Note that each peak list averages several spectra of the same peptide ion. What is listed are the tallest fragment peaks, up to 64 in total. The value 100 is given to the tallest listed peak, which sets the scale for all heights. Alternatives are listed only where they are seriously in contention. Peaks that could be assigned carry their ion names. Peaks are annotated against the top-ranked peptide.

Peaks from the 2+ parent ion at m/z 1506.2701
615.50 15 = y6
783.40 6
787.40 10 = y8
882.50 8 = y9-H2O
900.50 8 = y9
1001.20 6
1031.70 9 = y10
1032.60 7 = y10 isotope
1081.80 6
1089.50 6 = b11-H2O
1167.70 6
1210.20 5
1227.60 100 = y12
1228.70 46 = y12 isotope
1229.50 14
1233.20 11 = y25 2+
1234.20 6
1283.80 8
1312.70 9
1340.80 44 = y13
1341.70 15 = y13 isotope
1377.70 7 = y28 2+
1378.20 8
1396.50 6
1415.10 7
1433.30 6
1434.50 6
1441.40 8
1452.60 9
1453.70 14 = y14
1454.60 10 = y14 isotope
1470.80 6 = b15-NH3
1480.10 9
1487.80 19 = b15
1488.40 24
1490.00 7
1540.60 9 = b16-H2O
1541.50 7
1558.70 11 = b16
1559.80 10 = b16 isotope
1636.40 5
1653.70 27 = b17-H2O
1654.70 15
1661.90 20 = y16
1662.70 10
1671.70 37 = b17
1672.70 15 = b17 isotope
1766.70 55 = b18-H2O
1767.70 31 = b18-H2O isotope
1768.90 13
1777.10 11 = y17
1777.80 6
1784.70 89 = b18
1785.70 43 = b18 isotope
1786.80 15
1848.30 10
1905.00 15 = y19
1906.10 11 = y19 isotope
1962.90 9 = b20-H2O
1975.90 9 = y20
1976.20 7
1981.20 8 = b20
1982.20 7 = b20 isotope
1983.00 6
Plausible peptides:
1. EQMSAAGFTLAGADHAIIPVMLGDAVVAQK (0.99)
PTMs: none | Share of listed intensity explained: 75% | Protein match: 2-amino-3-ketobutyrate coenzyme A ligase (kbl, P0AB77)

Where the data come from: Sample source (organism): Escherichia coli. Tandem mass spectra were obtained by CID. Low-resolution MS/MS; allow 0.5 m/z on fragment masses.